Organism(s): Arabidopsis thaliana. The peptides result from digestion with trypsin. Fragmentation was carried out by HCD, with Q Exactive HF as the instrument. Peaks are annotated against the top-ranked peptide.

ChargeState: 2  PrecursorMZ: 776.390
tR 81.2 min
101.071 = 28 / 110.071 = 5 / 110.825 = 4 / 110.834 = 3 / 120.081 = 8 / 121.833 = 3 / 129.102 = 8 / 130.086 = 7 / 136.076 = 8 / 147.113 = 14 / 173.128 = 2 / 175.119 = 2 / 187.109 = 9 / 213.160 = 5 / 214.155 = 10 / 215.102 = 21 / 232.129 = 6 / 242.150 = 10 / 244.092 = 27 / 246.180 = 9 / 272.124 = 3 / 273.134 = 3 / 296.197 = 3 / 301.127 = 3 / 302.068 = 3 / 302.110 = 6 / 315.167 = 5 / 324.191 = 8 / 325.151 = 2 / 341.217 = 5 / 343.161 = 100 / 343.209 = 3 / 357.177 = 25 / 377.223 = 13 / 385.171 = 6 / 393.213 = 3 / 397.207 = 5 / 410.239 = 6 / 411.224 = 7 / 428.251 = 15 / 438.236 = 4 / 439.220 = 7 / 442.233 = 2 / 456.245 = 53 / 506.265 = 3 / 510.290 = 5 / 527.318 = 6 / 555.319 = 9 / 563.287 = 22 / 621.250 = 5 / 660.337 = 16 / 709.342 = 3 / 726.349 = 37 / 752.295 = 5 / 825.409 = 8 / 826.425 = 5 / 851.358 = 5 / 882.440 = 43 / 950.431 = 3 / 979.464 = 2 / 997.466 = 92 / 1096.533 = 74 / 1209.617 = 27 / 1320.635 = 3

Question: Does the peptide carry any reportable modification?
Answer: No modification to report.

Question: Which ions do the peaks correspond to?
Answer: 343.161 -> b3 | 997.466 -> y9 | 1096.533 -> y10 | 456.245 -> b4 | 882.440 -> y8 | 726.349 -> y6 | 101.071 -> Imm-Q | 244.092 -> int. DQ | 1209.617 -> y11 | 357.177 -> int. DQL | 563.287 -> y5 | 215.102 -> b2 | 660.337 -> y12-18^2 | 428.251 -> a4 | 147.113 -> y1 | 377.223 -> y3 | 214.155 -> int. QL-28 | 242.150 -> int. QL | 555.319 -> b5 | 187.109 -> a2 | 246.180 -> y2 | 129.102 -> y1-18 | 136.076 -> Imm-Y | 130.086 -> y1-17 | 439.220 -> b4-17 | 527.318 -> a5 | 315.167 -> a3 | 341.217 -> int. QLV | 826.425 -> b8 | 213.160 -> int. LV | 438.236 -> b4-18 | 506.265 -> y4 | 272.124 -> int. VDG | 325.151 -> b3-18 | 979.464 -> y9-18

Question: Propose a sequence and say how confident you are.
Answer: VDQLVDGVYGEMVK
Certainty: 99%

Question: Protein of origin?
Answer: HVA22-like protein k (HVA22K, Q6NLY8), residues 133 to 146 (shared; other genes: 2).